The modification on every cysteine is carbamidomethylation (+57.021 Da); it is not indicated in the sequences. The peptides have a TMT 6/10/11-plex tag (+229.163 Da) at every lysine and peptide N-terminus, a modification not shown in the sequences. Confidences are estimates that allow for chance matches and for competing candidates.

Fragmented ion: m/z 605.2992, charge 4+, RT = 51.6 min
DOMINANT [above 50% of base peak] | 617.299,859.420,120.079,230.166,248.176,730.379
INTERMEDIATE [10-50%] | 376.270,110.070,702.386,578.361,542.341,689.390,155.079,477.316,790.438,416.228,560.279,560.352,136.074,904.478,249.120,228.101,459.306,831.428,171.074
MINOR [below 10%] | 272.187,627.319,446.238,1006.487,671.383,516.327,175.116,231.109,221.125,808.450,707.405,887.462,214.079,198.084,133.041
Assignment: SENGLEFTSSGSANTETTK
Certainty: confident, 99%
PTMs: only the fixed ones; Chemical formula: C95[13C]8H166N24[15N]2O40; Precursor mass error: -11.8 ppm; Intensity explained: 72%; Backbone bonds with an ion: 11 of 18; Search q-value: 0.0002; Source protein: Non-selective voltage-gated ion channel VDAC1 (Vdac1, Q60932); Measured neutral mass: 2417.168 Da; Stretches of unproven order: S1-E2, T8-N14
Matched peaks: 376.270 y1, 477.316 y2, 578.361 y3, 707.405 y4, 808.450 y5, 446.238 b2, 560.279 b3, 617.299 b4, 730.379 b5, 859.420 b6, 1006.487 b7, 459.306 y2-H2O, 560.352 y3-H2O, 689.390 y4-H2O, 790.438 y5-H2O, 904.478 y6-H2O, 702.386 a5, 831.428 a6, 221.125 int FT-CO, 231.109 int FT-H2O, 249.120 int FT, 120.079 immonium F, 230.166 cleaved tag

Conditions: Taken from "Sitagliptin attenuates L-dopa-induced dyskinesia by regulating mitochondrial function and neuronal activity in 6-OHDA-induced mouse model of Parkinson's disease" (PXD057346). The sample was prepared from Mus musculus. The enzyme used for digestion was trypsin. Instrument and fragmentation method: Orbitrap Exploris 240, HCD.